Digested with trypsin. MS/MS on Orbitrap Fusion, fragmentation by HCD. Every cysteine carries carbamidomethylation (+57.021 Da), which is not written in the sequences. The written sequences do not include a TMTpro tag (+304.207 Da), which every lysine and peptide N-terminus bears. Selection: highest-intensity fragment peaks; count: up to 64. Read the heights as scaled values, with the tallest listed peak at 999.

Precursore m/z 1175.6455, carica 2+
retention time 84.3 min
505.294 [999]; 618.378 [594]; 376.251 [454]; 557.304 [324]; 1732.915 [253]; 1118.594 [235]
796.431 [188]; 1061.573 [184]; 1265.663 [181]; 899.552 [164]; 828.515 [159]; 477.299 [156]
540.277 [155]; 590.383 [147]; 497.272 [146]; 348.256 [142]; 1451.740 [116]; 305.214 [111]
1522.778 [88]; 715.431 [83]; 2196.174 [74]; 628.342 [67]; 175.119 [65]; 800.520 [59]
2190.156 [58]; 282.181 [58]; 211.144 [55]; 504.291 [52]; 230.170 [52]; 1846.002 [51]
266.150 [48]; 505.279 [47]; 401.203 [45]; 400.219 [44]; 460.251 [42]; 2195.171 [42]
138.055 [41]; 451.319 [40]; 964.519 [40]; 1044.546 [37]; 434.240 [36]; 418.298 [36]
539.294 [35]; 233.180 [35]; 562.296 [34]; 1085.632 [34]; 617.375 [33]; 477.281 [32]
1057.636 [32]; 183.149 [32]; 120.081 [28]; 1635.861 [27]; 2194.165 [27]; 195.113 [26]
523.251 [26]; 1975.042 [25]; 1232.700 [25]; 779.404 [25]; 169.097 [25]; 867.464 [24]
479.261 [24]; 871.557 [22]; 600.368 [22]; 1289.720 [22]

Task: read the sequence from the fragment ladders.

Since the precursor at m/z 1175.6455 has charge 2+, its neutral mass is 2349.276 Da.

y ions read from the C-terminal end; the starting point is water plus a proton (19.018):
y1 175.119: +156.101 = R
y ion 460.251: +285.132 = perhaps E + R, or V + W (order unknown)
y ion 557.304: +97.053 = P
y ion 628.342: +71.038 = A
y ion 796.431: +168.089 = perhaps A + P (order unknown)
y ion 867.464: +71.033 = A
y ion 964.519: +97.055 = P
y ion 1061.573: +97.054 = P
y ion 1118.594: +57.021 = G
y ion 1265.663: +147.069 = F
y ion 1451.740: +186.077 = W
y ion 1522.778: +71.038 = A
y ion 1635.861: +113.083 = L/I
y ion 1732.915: +97.054 = P
y ion 1846.002: +113.087 = L/I
y ion 1975.042: +129.040 = E
MH+ minus the last y ion: 375.24 = A with the terminal +304.21

Here is the b series, read from the N-terminus and starting from a proton (1.007):
b1 376.251: +375.244 = A with the terminal +304.21
b2 505.294: +129.043 = E
b3 618.378: +113.084 = L/I
b4 715.431: +97.053 = P
b5 828.515: +113.084 = L/I
b6 899.552: +71.037 = A
b7 1085.632: +186.080 = W
b8 1232.700: +147.068 = F
b9 1289.720: +57.020 = G

The steps fix AELPLAWFGPPA[168.089 Da]AP[285.132 Da]R, where a mass stands for residues that they leave open. Read L as L or I.

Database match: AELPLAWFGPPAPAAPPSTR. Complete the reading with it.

PA accounts for the 168.089 gap (calc. 168.090).
PST accounts for the 285.132 gap (calc. 285.132).
The whole peptide comes to 2349.281 Da, against 2349.276 measured.

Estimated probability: 99%
Labelled peaks: 505.294 b2 | 618.378 b3 | 376.251 b1 | 557.304 y5 | 1732.915 y17 | 1118.594 y12 | 796.431 y8 | 1061.573 y11 | 1265.663 y13 | 899.552 b6 | 828.515 b5 | 477.299 a2 | 540.277 y5-NH3 | 590.383 a3 | 348.256 a1 | 1451.740 y14 | 305.214 tag ion | 1522.778 y15 | 715.431 b4 | 628.342 y6 | 175.119 y1 | 800.520 a5 | 282.181 PLA internal | 211.144 LP internal | 1846.002 y18 | 266.150 PPA internal | 505.279 PPAPAA internal | 460.251 y4 | 964.519 y10 | 1044.546 y11-NH3 | 434.240 PPAPA internal | 539.294 y5-H2O | 1085.632 b7 | 1057.636 a7 | 183.149 LP-CO internal | 120.081 Imm-F | 1635.861 y16 | 195.113 PP internal | 1975.042 y19 | 1232.700 b8 | 779.404 y8-NH3 | 169.097 PA internal | 867.464 y9 | 871.557 a6 | 600.368 b3-H2O | 1289.720 b9